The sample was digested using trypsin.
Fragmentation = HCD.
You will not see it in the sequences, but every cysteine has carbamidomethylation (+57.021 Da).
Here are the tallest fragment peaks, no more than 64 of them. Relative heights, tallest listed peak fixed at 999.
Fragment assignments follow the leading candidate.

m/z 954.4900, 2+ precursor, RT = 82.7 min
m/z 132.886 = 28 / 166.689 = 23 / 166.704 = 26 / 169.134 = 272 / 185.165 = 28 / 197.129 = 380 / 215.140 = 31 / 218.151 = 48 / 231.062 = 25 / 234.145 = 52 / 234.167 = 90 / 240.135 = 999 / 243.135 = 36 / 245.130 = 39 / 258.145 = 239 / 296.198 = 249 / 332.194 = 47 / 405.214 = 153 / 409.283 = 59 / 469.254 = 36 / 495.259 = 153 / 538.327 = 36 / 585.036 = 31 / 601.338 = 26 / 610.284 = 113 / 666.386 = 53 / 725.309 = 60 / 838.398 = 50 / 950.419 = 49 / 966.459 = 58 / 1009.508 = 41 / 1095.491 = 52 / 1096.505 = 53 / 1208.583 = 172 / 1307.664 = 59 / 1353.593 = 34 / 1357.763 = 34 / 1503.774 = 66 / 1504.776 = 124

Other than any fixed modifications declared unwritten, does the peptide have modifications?
Reportable modification: yes; carbamylation on the N-terminus.

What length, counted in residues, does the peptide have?
Its length is 16 residues.

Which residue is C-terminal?
K, lysine.

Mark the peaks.
* 218.151 = y2
* 332.194 = y3
* 495.259 = y4
* 610.284 = y5
* 725.309 = y6
* 838.398 = y7
* 966.459 = y8
* 1095.491 = y9
* 1208.583 = y10
* 1307.664 = y11
* 1503.774 = y13
* 258.145 = b2
* 405.214 = b3
* 601.338 = b5
* 240.135 = b2-H2O
* 169.134 = internal-PV-CO
* 197.129 = internal-PV
* 215.140 = internal-LE-CO
* 231.062 = internal-DD
* 243.135 = internal-LE
* 245.130 = internal-FP
* 296.198 = internal-PVV
* 409.283 = internal-PVVL
* 538.327 = internal-PVVLE
* 666.386 = internal-PVVLEQ

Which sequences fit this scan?
  (carb)-TLFPVVLEQLDDYNAK, probability 0.99